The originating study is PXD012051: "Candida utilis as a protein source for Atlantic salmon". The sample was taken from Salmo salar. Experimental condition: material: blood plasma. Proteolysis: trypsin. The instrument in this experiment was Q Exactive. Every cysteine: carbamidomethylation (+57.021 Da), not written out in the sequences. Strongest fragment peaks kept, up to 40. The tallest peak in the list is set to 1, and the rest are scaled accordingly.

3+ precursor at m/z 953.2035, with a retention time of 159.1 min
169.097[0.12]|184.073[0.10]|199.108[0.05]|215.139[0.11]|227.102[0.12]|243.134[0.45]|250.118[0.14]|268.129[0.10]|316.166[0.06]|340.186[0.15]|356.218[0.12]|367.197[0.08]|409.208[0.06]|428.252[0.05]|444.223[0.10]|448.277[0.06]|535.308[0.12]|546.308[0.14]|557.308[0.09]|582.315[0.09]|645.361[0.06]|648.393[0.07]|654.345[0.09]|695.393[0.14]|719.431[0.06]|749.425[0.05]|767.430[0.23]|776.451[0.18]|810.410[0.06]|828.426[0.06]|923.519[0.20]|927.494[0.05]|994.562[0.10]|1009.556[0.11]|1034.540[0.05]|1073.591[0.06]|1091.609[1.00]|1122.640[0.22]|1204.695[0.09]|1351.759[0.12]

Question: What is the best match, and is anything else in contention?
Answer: IEIPEISLNLPTSVFIPAFGALSTTVK
Assignment confidence: 99%

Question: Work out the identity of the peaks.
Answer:
ion	m/z
y4	448.277
y5	535.308
y6	648.393
y7	719.431
y8	776.451
y9	923.519
y10	994.562
y11	1091.609
y11++	546.308
y12	1204.695
y13	1351.759
b2	243.134
b3	356.218
b5	582.315
b6	695.393
b9	1009.556
b10	1122.640
y11-H2O	1073.591
a2	215.139
int. PA	169.097
int. PT	199.108
int. PE	227.102
int. PAF	316.166
int. EIP	340.186
int. ISLN	428.252
int. PAFGA	444.223
int. PAFGAL	557.308
int. PTSVFI	645.361
int. PEISLN	654.345

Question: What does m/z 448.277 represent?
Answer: The peak at m/z 448.277 is the ion y4, which here means the last 4 residues (TTVK), charge 1+.

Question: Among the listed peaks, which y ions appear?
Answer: y4, y5, y6, y7, y8, y9, y10, y11, y12 and y13.

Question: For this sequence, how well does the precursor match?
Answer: The m/z should be 953.2036 in theory, so the error is -0.1 ppm.

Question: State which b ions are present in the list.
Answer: b2, b3, b5, b6, b9 and b10.